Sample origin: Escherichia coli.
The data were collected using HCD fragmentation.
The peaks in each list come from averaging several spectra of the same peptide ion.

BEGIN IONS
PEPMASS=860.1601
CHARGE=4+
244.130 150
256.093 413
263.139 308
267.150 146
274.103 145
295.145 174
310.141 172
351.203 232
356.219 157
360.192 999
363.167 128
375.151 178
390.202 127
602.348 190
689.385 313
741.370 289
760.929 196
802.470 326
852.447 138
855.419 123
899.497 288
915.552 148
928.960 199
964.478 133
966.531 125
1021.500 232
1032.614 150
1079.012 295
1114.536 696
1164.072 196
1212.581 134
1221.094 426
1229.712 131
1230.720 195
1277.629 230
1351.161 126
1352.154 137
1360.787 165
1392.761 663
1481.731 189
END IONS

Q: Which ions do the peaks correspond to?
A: 1114.536 is y20^2+, 1221.094 is y22^2+, 256.093 is b3-H2O, 1079.012 is y19^2+, 351.203 is y3, 1021.500 is y18^2+, 1277.629 is y23^2+, 928.960 is y16^2+, 1164.072 is y21^2+, 1481.731 is y13, 375.151 is b4, 295.145 is internal FF, 267.150 is internal FF-CO, 274.103 is b3, 1212.581 is y22-NH3^2+, 964.478 is y17^2+, 363.167 is internal SQF, 1351.161 is y24^2+, 855.419 is y15^2+

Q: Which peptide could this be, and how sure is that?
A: DSATSQFFINVADNAFLDHGQRDFGYAVFGK (99%)